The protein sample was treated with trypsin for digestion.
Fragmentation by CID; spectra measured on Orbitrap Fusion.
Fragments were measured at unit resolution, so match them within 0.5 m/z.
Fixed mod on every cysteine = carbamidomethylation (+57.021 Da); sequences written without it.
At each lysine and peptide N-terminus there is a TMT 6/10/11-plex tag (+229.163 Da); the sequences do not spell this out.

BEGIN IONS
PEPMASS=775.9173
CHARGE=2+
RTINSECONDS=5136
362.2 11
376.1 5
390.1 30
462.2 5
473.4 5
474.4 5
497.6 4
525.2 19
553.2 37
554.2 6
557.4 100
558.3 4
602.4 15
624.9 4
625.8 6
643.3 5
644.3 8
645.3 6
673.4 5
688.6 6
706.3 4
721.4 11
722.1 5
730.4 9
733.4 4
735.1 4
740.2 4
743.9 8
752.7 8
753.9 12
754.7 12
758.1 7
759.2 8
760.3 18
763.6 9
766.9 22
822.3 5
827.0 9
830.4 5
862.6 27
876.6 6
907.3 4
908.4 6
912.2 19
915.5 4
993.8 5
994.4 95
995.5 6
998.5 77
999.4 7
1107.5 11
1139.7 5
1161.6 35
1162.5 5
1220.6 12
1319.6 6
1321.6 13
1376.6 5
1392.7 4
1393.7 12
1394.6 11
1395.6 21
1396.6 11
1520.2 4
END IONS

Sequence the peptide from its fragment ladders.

The neutral mass calculated from the precursor m/z 775.9173 and charge 2+ is 1549.820 Da.

y-ion series, C-terminus onward, starting at 19.018 (water plus a proton):
y(n) 557.4: +538.4 = an unresolved gap
y(n) 830.4: +273.0 = perhaps C(+57.02) + L/I, or S + W (order unknown)
y(n) 998.5: +168.1 = perhaps A + P (order unknown)
y(n) 1161.6: +163.1 = Y
From the last y ion to the whole peptide (MH+): 389.2 = C(+57.02) with the terminal +229.16

b ions, from the N-terminus, starting at a proton (1.007):
b1 390.1: +389.1 = C(+57.02) with the terminal +229.16
b2 553.2: +163.1 = Y
b4 721.4: +168.2 = perhaps A + P (order unknown)
b5 822.3: +100.9 = T
b7 994.4: +172.1 = perhaps A + T, or D + G (order unknown)
b8 1107.5: +113.1 = L/I
b9 1220.6: +113.1 = L/I
b10 1319.6: +99.0 = V
b11 1376.6: +57.0 = G
From the final b ion to the whole peptide (MH+ minus water): 156.2 = R

Partial sequence: CY[gap 168.2]T[gap 172.1]LLVGR. Each L may be isoleucine.

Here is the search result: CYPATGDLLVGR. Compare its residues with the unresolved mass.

PA weighs 168.090, for the gap of 168.2.
GD weighs 172.048, for the gap of 172.1.
The whole peptide comes to 1549.813 Da, against 1549.820 measured.

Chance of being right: 0.99
Peak annotations:
- 557.4: y5
- 994.4: b7
- 998.5: y10
- 553.2: b2
- 1161.6: y11
- 390.1: b1
- 766.9: precursor-H2O^2+
- 525.2: a2
- 1220.6: b9
- 721.4: b4
- 362.2: a1
- 1107.5: b8
- 999.4: y10 13C
- 1319.6: b10
- 995.5: b7 13C
- 554.2: b2 13C
- 1376.6: b11
- 830.4: y8
- 1162.5: y11 13C
- 822.3: b5
- 558.3: y5 13C